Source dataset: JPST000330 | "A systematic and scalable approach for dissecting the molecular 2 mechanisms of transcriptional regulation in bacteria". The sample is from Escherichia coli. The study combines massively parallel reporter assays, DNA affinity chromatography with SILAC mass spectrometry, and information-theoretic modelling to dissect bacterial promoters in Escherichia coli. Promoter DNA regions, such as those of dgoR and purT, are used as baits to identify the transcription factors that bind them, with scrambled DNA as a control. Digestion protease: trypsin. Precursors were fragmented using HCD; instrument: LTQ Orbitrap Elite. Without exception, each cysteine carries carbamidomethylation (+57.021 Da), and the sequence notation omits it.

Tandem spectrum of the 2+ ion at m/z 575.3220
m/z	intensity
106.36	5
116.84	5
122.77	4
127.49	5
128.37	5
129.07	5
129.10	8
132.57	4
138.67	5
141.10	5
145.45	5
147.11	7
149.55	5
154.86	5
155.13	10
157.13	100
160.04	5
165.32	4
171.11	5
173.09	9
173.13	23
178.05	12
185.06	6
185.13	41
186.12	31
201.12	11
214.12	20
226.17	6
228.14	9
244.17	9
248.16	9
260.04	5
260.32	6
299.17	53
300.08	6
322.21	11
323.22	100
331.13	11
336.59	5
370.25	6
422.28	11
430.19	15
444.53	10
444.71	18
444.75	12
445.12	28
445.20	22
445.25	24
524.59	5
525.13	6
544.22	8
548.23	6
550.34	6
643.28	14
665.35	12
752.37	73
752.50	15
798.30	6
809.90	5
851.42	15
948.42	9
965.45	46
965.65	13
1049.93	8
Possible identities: {"AINVSDQVPAK(+8)": 0.99}
Mods: a heavy SILAC label on K11
Elemental formula: C43[13C]6H84N12[15N]2O17
Calculated monoisotopic mass: 1148.6281 Da
Precursor error: +1.2 ppm
Share of listed intensity explained: 36%
Cleavages seen: 7 of 10
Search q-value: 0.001
Taxon: Escherichia coli
Neutral mass: 1148.629 Da
Order not shown by the fragments: A1-I2, V4-D6
Identified fragments:
y1: 155.13
a2: 157.13
b2: 185.13
y2: 226.17
b3: 299.17
y3: 323.22
int. SDQ: 331.13
y4: 422.28
int. VSDQ: 430.19
y5: 550.34